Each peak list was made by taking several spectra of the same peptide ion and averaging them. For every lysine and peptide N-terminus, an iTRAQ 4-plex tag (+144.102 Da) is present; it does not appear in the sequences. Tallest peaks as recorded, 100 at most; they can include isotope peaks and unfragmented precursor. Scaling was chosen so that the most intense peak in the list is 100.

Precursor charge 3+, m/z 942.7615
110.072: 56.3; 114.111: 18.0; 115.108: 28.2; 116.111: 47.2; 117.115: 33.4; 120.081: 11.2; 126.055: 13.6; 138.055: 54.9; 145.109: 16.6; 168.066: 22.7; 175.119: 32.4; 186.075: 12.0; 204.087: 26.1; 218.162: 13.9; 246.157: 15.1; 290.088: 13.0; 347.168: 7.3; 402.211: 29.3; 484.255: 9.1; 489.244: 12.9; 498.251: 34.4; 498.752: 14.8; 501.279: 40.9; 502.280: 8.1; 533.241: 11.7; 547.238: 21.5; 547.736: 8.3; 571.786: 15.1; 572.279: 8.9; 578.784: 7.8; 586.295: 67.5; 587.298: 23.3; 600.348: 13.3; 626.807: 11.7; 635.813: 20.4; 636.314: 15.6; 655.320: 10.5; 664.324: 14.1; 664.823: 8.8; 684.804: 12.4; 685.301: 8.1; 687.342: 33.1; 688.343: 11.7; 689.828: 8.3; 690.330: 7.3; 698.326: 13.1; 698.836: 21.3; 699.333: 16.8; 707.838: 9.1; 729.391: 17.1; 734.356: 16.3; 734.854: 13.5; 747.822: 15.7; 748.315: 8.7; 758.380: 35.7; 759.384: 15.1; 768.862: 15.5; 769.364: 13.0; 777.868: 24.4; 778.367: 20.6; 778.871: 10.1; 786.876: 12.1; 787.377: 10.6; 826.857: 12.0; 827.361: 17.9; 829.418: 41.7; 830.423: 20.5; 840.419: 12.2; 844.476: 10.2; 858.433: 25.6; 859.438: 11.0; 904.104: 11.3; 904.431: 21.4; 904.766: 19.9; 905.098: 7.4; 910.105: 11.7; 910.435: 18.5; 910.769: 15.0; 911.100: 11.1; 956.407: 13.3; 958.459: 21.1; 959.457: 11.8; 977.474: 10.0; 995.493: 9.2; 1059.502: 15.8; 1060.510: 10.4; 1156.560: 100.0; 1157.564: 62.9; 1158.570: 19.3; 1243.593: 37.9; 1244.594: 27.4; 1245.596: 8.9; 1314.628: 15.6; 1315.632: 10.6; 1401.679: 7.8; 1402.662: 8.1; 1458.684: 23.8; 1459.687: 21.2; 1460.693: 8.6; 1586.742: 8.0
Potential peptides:
1. TSS[+79.9663]VVEEHFQGSASPTEAATPAAGDR (95%)
PTMs: phosphorylation on S3
Share of listed intensity explained: 76%
Bond coverage: 19 of 25
Protein match: Zinc finger ZZ-type and EF-hand domain-containing protein 1 (Zzef1, Q5SSH7)
What each peak is:
imm H	110.072
tag reporter	114.111
tag reporter	115.108
tag reporter	116.111
tag reporter	117.115
imm F	120.081
cleaved tag	145.109
y1	175.119
a1	218.162
b1	246.157
y3	347.168
b3-98	402.211
y5	489.244
b8-98^2	498.251
b8-98^2 M+1	498.752
b4-98	501.279
b4-98 M+1	502.280
b8^2	547.238
b8^2 M+1	547.736
b9-98^2	571.786
b9-98^2 M+1	572.279
y12^2	578.784
y6	586.295
y6 M+1	587.298
b5-98	600.348
b10-98^2	635.813
b10-98^2 M+1	636.314
b11-98^2	664.324
b11-98^2 M+1	664.823
b10^2	684.804
b10^2 M+1	685.301
y7	687.342
y7 M+1	688.343
b5	698.326
b12-98^2	707.838
b6-98	729.391
b12-18^2	747.822
b12-18^2 M+1	748.315
y8	758.380
y8 M+1	759.384
b14-98^2	786.876
b14-98^2 M+1	787.377
b14-18^2	826.857
b6	827.361
y9	829.418
y9 M+1	830.423
b7-98	858.433
b7-98 M+1	859.438
precursor-98^3	910.105
precursor-98^3 M+1	910.435
precursor-98^3 M+2	910.769
precursor-98^3 M+3	911.100
b7	956.407
y10	958.459
y10 M+1	959.457
b8-98	995.493
y11	1059.502
y11 M+1	1060.510
y12	1156.560
y12 M+1	1157.564
y12 M+2	1158.570
y13	1243.593
y13 M+1	1244.594
y13 M+2	1245.596
y14	1314.628
y14 M+1	1315.632
y16	1458.684
y16 M+1	1459.687
y16 M+2	1460.693
y17	1586.742

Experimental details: The material is from Mus musculus. Peptide fragmentation: HCD.